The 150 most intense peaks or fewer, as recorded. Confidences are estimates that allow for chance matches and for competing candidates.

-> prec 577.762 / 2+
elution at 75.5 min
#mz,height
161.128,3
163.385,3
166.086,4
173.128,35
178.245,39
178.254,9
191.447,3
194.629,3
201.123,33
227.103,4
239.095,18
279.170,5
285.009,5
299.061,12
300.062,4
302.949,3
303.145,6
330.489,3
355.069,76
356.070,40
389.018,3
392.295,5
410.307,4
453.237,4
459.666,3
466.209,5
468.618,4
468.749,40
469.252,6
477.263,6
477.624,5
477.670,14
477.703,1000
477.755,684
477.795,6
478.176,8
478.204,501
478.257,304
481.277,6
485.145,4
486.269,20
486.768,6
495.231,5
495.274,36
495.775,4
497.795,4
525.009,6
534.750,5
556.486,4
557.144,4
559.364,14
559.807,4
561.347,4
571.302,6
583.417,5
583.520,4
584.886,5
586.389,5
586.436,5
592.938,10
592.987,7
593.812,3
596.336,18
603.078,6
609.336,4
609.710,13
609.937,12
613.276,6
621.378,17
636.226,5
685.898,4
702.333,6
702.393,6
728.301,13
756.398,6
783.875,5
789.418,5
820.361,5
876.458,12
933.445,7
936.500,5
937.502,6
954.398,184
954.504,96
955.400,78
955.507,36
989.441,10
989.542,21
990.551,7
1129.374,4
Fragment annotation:
166.086 → y1
303.145 → y2
466.209 → y3
613.276 → y4
728.301 → y5
954.398 → y7
477.703 → y7 2+
201.123 → b2
989.441 → b8
173.128 → a2
227.103 → int(PE)
955.400 → y7 iso1
Proposed peptides: {"SLPEDFYHF": "90%"}
Modifications: none
Bonds covered: 6 of 8
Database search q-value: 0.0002
Observed mass: 1153.509 Da
Order taken from the database: S1-L2, P3-E4
Probable co-eluting peptide: SLPTFRSSLF, 2+, precursor 577.81. Ions: y2 279.170, y4 453.237, y5 609.336, b6 702.393, y6 756.398, b8 876.458, y8 954.504, b9 989.542

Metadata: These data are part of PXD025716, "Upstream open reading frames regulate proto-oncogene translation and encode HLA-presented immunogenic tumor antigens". Taxonomy: Homo sapiens. Experimental condition: material: CD34-enriched hematopoietic progenitor cells from mobilized blood; clinical group: benign (no hematological malignancy); extract: HLA class I peptides (W6/32 immunoaffinity); method: nano-LC-MS/MS, Orbitrap Fusion Lumos, CID, positive. Measurement was carried out with no protease digestion. MS2 fragmentation method: CID.